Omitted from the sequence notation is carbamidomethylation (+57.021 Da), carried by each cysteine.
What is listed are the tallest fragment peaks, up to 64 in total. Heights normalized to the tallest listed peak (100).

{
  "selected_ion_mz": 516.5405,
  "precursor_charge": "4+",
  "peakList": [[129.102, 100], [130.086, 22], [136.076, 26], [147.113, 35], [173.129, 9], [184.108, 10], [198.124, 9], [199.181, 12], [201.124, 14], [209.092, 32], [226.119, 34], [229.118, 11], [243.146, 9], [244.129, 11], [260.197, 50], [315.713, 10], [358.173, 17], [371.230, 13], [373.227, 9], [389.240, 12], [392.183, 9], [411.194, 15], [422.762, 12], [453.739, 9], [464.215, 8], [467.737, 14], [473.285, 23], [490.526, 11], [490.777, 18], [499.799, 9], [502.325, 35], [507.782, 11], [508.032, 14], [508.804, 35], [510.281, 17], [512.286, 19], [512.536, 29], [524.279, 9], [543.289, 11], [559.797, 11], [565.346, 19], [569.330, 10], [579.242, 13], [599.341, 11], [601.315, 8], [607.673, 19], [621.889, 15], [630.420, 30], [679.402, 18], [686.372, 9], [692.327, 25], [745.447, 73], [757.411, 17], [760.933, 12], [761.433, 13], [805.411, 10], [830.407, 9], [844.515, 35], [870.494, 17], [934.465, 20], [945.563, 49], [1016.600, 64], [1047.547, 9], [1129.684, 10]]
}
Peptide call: none found
Neutral mass: 2062.133 Da

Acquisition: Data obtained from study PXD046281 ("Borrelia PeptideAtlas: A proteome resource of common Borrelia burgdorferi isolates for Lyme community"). The sample material stems from Borreliella burgdorferi. Sample conditions: run type: fraction series; strain: B31-5A4; extract: total proteome, high pH reversed-phase fractionation; fraction: fraction 5.